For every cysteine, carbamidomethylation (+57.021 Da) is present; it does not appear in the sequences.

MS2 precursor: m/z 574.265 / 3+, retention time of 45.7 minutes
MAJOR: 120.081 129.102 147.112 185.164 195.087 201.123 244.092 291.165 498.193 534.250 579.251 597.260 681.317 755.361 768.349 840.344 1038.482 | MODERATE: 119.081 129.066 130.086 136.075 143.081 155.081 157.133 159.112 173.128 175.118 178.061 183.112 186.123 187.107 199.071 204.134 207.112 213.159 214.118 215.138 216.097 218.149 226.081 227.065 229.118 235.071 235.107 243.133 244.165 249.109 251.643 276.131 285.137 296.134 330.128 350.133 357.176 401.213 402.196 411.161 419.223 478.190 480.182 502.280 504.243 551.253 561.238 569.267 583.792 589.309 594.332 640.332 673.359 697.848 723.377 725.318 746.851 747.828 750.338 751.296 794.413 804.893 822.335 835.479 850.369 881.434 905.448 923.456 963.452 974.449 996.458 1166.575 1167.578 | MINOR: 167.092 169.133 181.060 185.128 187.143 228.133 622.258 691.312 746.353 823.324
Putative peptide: GHTDSVQDISFDQSGK - very high, 99%
PTMs: none | Elemental formula: C71H109N21O29 | Theoretical neutral mass: 1719.7700 Da | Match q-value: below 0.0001 | Organism: Sparus aurata | Measured neutral mass: 1719.773 Da
Peak labels: y1 at 147.112, y2 at 204.134, y3 at 291.165, y4 at 419.223, y5 at 534.250, y6 at 681.317, y7 at 768.349, y8 at 881.434, y9 at 996.458, b2 at 195.087, b3 at 296.134, b4 at 411.161, b5 at 498.193, b6 at 597.260, b7 at 725.318, b8 at 840.344, y1-H2O at 129.102, y1-NH3 at 130.086, y2-H2O at 186.123, y2-NH3 at 187.107, y4-H2O at 401.213, y4-NH3 at 402.196, y7-H2O at 750.338, b5-H2O at 480.182, b6-H2O at 579.251, b8-H2O at 822.335, b8-NH3 at 823.324, a2 at 167.092, a6 at 569.267, IS-CO internal at 173.128, IS-H2O internal at 183.112, IS internal at 201.123, SF-CO internal at 207.112, QS internal at 216.097, VQ internal at 228.133, DI internal at 229.118, SF internal at 235.107, QD internal at 244.092, SFD internal at 350.133, QDI internal at 357.176, SFDQ internal at 478.190, imm(F) at 120.081

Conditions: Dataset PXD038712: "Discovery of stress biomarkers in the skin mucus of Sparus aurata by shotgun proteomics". Taxonomy: Sparus aurata. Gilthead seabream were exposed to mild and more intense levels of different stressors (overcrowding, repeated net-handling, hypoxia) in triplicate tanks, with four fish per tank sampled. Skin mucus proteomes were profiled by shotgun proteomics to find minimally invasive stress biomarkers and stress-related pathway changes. Conditions of this sample: material: skin mucus; treatment: hypoxia. Protein cleavage by trypsin. The instrument in this experiment was Q Exactive.